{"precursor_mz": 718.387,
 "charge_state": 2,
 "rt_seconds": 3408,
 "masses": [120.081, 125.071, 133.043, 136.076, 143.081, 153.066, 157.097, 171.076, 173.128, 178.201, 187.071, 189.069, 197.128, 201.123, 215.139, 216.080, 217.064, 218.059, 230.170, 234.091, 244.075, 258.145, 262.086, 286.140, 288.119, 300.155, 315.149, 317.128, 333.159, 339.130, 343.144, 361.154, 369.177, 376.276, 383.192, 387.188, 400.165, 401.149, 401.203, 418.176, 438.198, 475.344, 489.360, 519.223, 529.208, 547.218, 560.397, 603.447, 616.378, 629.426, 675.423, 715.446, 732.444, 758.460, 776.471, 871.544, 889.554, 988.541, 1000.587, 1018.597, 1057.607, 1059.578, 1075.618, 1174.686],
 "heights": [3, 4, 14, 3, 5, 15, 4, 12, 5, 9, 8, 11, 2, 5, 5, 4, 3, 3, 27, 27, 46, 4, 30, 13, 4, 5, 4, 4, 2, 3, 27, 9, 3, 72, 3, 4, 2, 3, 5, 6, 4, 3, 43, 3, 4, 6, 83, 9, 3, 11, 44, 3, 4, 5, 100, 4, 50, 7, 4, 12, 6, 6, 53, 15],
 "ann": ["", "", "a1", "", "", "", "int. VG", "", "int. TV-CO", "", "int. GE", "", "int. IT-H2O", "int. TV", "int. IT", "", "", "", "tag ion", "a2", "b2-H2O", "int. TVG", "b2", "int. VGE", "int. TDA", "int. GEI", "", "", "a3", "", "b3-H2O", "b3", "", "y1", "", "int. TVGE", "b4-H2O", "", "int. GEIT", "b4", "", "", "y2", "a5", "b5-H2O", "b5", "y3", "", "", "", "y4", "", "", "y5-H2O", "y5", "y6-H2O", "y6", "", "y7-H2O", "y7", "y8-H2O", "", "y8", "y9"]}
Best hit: C(cam)TVGEITDALK(tmt) (0.99)
Mods: carbamidomethylation on C1 and a TMT 6/10/11-plex tag on K11 | Calculated monoisotopic mass: 1434.7591 Da | Order taken from the database: C1-T2

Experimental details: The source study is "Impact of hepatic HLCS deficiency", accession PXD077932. Sample from Mus musculus. Experimental condition: run type: fraction series; material: liver; genotype: Hlcs floxed; time: 24 h fasted; tmt mix: eGFP-injected control and iCre-injected Hlcs liver knockout; fraction: 19. Digestion: trypsin. Fragmentation was carried out by HCD, with Orbitrap Fusion Lumos as the instrument.